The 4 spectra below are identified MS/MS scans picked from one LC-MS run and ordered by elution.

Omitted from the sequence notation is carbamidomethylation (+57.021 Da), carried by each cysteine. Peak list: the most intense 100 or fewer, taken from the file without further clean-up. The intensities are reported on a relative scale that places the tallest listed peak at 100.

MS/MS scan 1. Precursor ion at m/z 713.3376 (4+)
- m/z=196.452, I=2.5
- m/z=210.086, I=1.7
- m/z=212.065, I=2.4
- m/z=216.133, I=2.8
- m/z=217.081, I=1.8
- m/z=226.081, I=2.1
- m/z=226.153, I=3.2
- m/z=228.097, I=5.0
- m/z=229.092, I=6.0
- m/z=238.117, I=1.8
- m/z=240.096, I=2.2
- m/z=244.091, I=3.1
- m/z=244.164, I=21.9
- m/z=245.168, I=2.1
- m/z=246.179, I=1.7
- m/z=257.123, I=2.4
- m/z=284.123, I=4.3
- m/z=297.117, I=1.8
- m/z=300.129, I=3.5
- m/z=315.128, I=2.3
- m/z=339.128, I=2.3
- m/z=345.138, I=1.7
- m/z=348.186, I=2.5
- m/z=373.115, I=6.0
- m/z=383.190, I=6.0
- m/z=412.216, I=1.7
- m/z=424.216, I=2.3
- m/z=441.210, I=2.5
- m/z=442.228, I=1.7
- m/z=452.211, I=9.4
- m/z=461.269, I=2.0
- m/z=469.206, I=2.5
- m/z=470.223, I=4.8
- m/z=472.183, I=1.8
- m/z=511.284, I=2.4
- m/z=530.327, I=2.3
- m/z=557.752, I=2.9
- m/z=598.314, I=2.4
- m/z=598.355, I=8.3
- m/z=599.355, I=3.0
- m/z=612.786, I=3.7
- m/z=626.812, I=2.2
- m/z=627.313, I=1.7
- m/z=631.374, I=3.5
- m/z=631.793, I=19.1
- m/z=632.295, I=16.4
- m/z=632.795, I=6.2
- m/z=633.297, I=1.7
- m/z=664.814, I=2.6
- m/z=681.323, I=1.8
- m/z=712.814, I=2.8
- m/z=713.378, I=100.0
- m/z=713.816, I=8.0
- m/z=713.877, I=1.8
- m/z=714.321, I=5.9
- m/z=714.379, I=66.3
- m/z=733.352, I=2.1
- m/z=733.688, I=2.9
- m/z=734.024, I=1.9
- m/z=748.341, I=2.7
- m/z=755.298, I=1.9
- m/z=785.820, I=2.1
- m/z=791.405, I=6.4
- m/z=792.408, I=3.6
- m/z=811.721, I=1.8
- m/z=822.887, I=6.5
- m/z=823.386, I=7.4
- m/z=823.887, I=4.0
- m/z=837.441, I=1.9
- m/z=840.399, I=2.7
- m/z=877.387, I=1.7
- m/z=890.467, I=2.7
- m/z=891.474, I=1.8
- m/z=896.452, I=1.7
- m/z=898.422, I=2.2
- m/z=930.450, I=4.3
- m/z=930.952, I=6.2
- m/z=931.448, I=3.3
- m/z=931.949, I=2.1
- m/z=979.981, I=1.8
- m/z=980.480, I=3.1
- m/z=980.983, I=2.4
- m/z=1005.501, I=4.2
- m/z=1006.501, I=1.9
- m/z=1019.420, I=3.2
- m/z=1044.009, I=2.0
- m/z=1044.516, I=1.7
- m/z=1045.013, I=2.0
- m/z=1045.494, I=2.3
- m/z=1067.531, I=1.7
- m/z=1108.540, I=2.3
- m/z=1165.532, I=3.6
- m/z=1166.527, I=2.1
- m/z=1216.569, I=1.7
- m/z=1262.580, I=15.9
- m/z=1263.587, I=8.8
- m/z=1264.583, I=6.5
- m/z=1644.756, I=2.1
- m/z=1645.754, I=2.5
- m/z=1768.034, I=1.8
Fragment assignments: 244.164 y_2, 530.327 y_5, 631.374 y_6, 791.405 y_7, 890.467 y_8, 1005.501 y_9, 1165.532 y_10, 1262.580 y_11, 631.793 y_11(2+), 681.323 y_12(2+), 1644.756 y_15, 822.887 y_15(2+), 930.450 y_17(2+), 979.981 y_18(2+), 1044.009 y_19(2+), 226.153 y_2-H2O, 228.097 b_3-H2O, 315.128 b_4-H2O, 284.123 int PGE, 345.138 int SEQ, 373.115 int PCD, 383.190 int PGEV, 412.216 int KPGE, 472.183 int VPCD, 245.168 y_2 13C, 632.295 y_11(2+) 13C, 632.795 y_11(2+) 13C2, 633.297 y_11(2+) 13C3, 792.408 y_7 13C, 823.386 y_15(2+) 13C, 823.887 y_15(2+) 13C2, 891.474 y_8 13C, 930.952 y_17(2+) 13C, 931.448 y_17(2+) 13C2, 931.949 y_17(2+) 13C3, 980.480 y_18(2+) 13C, 980.983 y_18(2+) 13C2, 1006.501 y_9 13C, 1044.516 y_19(2+) 13C, 1045.013 y_19(2+) 13C2, 1166.527 y_10 13C, 1263.587 y_11 13C, 1264.583 y_11 13C2, 1645.754 y_15 13C
Call: ASSSSSEQQVSKPGEVPCDVCTGTKPK
Est. probability: 99%
Mods: only the fixed ones
Calculated mass: 2849.3171 Da
Mass error: +1.5 ppm
Bond coverage: 13 of 26
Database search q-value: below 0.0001
Source protein: E3 ubiquitin-protein ligase TRIM39-like (LOC115586166, A0A671TPE7)
Position in protein: 85-111
Measured neutral mass: 2849.321 Da
Stretches of unproven order: A1-Q8, S11-K12, P13-E15, G23-K25, P26-K27

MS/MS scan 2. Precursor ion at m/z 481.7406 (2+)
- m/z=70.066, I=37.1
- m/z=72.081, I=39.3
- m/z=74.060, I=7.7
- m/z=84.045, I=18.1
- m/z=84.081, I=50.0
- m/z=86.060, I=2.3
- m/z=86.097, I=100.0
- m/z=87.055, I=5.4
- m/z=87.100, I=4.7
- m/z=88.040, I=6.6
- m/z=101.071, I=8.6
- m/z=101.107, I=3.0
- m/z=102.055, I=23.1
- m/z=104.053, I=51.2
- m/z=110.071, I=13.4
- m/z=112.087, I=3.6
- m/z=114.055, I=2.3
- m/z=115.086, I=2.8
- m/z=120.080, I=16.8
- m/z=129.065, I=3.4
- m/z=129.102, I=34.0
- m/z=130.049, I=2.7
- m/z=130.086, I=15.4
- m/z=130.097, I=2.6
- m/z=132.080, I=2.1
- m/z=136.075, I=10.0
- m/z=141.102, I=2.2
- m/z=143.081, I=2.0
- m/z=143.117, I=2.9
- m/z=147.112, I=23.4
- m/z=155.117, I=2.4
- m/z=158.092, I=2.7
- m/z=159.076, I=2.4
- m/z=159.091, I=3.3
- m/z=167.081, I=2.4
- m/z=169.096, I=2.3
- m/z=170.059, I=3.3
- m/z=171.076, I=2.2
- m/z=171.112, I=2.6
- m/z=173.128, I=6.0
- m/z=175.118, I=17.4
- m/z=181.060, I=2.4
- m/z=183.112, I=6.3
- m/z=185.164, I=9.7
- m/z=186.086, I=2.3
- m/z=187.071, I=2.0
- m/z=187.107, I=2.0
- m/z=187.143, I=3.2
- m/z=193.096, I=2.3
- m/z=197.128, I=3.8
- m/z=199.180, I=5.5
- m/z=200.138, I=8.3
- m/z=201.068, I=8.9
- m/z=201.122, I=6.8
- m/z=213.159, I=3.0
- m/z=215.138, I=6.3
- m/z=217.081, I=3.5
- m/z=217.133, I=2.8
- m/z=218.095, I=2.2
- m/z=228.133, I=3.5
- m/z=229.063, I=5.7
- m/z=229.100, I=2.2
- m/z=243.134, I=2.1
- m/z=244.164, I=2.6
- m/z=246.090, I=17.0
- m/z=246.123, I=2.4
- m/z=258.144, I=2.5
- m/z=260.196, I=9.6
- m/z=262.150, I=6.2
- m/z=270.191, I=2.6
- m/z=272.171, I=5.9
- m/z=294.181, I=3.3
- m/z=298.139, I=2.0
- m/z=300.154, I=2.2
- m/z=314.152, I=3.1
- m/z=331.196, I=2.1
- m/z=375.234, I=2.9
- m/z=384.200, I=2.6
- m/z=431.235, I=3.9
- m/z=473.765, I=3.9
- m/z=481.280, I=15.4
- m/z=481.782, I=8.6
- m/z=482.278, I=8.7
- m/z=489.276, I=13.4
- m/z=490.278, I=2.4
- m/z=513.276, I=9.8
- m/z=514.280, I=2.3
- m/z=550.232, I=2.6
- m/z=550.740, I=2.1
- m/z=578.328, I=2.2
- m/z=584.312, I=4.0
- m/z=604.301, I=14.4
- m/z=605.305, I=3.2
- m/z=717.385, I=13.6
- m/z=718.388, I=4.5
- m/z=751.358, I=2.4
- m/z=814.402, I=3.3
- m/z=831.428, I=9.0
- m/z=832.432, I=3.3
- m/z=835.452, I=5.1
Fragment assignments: 175.118 y_1, 262.150 y_2, 375.234 y_3, 489.276 y_4, 604.301 y_5, 717.385 y_6, 831.428 y_7, 246.090 b_2, 158.092 y_1-NH3, 814.402 y_7-NH3, 229.063 b_2-NH3, 218.095 a_2, 86.097 immonium L/I, 87.055 immonium N, 88.040 immonium D, 104.053 immonium M, 112.087 immonium R-NH3, 87.100 immonium L/I 13C, 490.278 y_4 13C, 605.305 y_5 13C, 718.388 y_6 13C, 832.432 y_7 13C
Call: MNLDNLSR
Est. probability: 99%
Mods: none
Calculated mass: 961.4651 Da
Mass error: +1.6 ppm
Bond coverage: 7 of 7
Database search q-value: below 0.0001
Source protein: Si:dkey-85k7.12 (A0A671UPQ6)
Position in protein: 423-430
Measured neutral mass: 961.467 Da
Stretches of unproven order: none

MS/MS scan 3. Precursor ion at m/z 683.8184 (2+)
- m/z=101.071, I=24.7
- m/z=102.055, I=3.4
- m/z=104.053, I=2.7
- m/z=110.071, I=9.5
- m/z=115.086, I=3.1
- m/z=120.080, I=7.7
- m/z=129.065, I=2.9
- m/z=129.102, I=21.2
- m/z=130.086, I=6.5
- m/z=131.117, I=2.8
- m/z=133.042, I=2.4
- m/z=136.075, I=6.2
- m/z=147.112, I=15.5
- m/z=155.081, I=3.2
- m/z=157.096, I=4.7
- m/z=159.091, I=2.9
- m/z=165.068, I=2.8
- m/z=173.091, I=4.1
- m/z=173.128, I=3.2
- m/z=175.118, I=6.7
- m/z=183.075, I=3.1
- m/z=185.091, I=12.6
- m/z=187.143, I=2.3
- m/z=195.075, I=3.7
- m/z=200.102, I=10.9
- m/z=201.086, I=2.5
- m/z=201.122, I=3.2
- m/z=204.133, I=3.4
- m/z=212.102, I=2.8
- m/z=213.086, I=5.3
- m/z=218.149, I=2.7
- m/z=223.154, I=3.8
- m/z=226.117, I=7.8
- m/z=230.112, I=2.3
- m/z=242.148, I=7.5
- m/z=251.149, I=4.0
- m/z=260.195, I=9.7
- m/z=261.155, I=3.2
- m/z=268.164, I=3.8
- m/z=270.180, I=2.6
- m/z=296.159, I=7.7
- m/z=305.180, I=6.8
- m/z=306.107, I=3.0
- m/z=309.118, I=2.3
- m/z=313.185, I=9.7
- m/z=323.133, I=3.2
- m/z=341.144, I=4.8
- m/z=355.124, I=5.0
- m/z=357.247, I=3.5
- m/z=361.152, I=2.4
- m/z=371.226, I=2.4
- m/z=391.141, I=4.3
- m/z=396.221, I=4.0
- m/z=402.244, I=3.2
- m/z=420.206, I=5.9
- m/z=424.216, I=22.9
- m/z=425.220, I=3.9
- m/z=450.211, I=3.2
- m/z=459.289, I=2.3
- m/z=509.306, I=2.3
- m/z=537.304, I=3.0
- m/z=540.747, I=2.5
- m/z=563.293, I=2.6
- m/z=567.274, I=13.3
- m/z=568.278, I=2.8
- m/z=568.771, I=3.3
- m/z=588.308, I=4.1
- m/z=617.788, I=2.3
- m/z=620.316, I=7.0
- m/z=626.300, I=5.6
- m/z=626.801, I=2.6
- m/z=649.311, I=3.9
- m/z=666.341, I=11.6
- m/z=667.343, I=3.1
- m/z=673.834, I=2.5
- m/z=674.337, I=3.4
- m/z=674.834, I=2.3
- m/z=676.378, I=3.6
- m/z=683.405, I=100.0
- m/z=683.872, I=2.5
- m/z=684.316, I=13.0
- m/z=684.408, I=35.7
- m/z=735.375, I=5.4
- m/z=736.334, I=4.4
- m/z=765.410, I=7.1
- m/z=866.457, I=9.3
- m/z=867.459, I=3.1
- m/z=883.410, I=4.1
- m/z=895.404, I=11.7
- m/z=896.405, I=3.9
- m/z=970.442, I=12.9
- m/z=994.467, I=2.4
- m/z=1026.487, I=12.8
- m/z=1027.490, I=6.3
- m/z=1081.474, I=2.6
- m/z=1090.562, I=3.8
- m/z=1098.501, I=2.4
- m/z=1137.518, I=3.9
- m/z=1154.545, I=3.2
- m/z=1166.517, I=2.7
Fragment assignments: 147.112 y_1, 218.149 y_2, 305.180 y_3, 420.206 y_4, 567.274 y_5, 666.341 y_6, 765.410 y_7, 866.457 y_8, 1026.487 y_9, 1154.545 y_10, 626.300 y_11(2+), 213.086 b_2, 341.144 b_3, 129.102 y_1-H2O, 130.086 y_1-NH3, 201.122 y_2-NH3, 649.311 y_6-NH3, 1137.518 y_10-NH3, 568.771 y_10-H2O(2+), 617.788 y_11-NH3(2+), 195.075 b_2-H2O, 323.133 b_3-H2O, 185.091 a_2, 361.152 int CTV, 101.071 immonium Q, 120.080 immonium F, 133.042 immonium C(cam), 568.278 y_5 13C, 626.801 y_11(2+) 13C, 667.343 y_6 13C, 867.459 y_8 13C, 1027.490 y_9 13C
Call: DPQCTVVFDSAK
Est. probability: 99%
Mods: only the fixed ones
Calculated mass: 1365.6235 Da
Mass error: -0.9 ppm
Bond coverage: 11 of 11
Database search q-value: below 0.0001
Source protein: Kinesin family member 13B (KIF13B, A0A671XLT9)
Position in protein: 931-942
Measured neutral mass: 1365.622 Da
Stretches of unproven order: none

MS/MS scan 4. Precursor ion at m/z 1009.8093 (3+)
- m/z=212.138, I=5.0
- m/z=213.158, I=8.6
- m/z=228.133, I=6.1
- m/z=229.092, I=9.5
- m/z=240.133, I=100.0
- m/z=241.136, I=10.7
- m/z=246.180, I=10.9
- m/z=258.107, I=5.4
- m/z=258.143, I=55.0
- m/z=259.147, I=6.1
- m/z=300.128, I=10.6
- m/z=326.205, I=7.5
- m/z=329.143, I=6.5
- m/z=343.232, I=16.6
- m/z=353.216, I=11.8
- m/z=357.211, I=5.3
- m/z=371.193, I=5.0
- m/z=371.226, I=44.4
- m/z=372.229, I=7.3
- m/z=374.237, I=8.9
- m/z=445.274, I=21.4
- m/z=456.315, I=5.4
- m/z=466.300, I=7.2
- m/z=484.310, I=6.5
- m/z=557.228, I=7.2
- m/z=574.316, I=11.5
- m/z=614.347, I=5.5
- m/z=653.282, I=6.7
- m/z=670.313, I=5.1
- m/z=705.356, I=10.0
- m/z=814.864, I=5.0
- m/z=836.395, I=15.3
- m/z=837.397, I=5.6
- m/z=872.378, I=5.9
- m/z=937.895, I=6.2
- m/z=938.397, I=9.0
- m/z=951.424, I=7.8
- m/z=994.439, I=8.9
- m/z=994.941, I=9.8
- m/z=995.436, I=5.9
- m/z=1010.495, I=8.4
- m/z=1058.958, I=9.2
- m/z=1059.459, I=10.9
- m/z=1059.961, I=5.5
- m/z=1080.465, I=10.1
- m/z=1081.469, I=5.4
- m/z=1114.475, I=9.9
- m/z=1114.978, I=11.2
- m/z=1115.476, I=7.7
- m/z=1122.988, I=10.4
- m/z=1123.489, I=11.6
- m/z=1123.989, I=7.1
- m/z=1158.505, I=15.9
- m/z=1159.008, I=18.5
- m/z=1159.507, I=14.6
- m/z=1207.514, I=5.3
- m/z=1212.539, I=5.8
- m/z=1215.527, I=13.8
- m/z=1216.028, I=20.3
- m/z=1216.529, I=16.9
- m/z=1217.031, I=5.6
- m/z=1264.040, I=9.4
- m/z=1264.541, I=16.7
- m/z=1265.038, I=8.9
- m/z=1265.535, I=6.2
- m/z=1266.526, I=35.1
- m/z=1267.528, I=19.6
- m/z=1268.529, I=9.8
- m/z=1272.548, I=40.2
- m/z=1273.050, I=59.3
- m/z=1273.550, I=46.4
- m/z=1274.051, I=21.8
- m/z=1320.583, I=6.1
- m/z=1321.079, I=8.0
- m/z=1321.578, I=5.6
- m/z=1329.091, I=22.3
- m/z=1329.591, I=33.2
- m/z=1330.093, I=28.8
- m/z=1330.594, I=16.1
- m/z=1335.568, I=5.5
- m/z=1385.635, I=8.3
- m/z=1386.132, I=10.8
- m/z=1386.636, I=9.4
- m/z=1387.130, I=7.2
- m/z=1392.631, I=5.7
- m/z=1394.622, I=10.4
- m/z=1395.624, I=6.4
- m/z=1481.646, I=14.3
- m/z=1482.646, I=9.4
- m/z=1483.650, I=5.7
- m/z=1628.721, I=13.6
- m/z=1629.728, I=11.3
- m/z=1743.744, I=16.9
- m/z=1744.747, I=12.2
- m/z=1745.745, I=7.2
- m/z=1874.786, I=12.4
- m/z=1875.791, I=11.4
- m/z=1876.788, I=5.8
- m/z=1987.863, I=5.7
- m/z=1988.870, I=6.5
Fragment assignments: 246.180 y_2, 374.237 y_3, 445.274 y_4, 574.316 y_5, 705.356 y_6, 836.395 y_7, 951.424 y_8, 1080.465 y_9, 1266.526 y_11, 1394.622 y_12, 1481.646 y_13, 1628.721 y_14, 814.864 y_14(2+), 1743.744 y_15, 872.378 y_15(2+), 1874.786 y_16, 937.895 y_16(2+), 1987.863 y_17, 994.439 y_17(2+), 1058.958 y_18(2+), 1122.988 y_19(2+), 1158.505 y_20(2+), 1215.527 y_21(2+), 1272.548 y_22(2+), 1329.091 y_23(2+), 1385.635 y_24(2+), 258.143 b_3, 371.226 b_4, 484.310 b_5, 357.211 y_3-NH3, 1114.475 y_19-NH3(2+), 1264.040 y_22-NH3(2+), 1320.583 y_23-NH3(2+), 240.133 b_3-H2O, 353.216 b_4-H2O, 466.300 b_5-H2O, 343.232 a_4, 456.315 a_5, 213.158 int VL, 228.133 int IN, 229.092 int NN, 258.107 int QE, 300.128 int NNA, 329.143 int AQE, 371.193 int QEL, 241.136 b_3-H2O 13C, 259.147 b_3 13C, 372.229 b_4 13C, 837.397 y_7 13C, 938.397 y_16(2+) 13C, 994.941 y_17(2+) 13C, 995.436 y_17(2+) 13C2, 1059.459 y_18(2+) 13C, 1059.961 y_18(2+) 13C2, 1081.469 y_9 13C, 1114.978 y_19-NH3(2+) 13C, 1115.476 y_19-NH3(2+) 13C2, 1123.489 y_19(2+) 13C, 1123.989 y_19(2+) 13C2, 1159.008 y_20(2+) 13C, 1159.507 y_20(2+) 13C2, 1216.028 y_21(2+) 13C, 1216.529 y_21(2+) 13C2, 1217.031 y_21(2+) 13C3, 1264.541 y_22-NH3(2+) 13C, 1265.038 y_22-NH3(2+) 13C2, 1265.535 y_22-NH3(2+) 13C3, 1267.528 y_11 13C, 1268.529 y_11 13C2, 1273.050 y_22(2+) 13C, 1273.550 y_22(2+) 13C2, 1274.051 y_22(2+) 13C3, 1321.079 y_23-NH3(2+) 13C, 1321.578 y_23-NH3(2+) 13C2, 1329.591 y_23(2+) 13C, 1330.093 y_23(2+) 13C2, 1330.594 y_23(2+) 13C3, 1386.132 y_24(2+) 13C, 1386.636 y_24(2+) 13C2, 1387.130 y_24(2+) 13C3, 1395.624 y_12 13C, 1482.646 y_13 13C, 1483.650 y_13 13C2, 1629.728 y_14 13C, 1744.747 y_15 13C, 1745.745 y_15 13C2, 1875.791 y_16 13C, 1876.788 y_16 13C2, 1988.870 y_17 13C
Call: GTVLINNAQELMDFSKGEEDMMEAQVK
Est. probability: 99%
Mods: none
Calculated mass: 3026.4035 Da
Mass error: +0.8 ppm
Bond coverage: 22 of 26
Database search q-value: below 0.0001
Source protein: T-complex protein 1 subunit theta (CCT8, A0A671WRU4)
Position in protein: 255-281
Measured neutral mass: 3026.406 Da
Stretches of unproven order: G1-V3, G17-E18, V26-K27

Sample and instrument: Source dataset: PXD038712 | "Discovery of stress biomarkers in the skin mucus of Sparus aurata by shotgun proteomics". The sample was taken from Sparus aurata. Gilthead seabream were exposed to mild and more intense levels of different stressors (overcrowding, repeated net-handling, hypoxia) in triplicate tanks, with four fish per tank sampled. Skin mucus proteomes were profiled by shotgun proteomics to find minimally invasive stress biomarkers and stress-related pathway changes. Sample conditions: material: skin mucus; treatment: hypoxia. Protein digestion was performed with trypsin. The mass spectrometer was Q Exactive.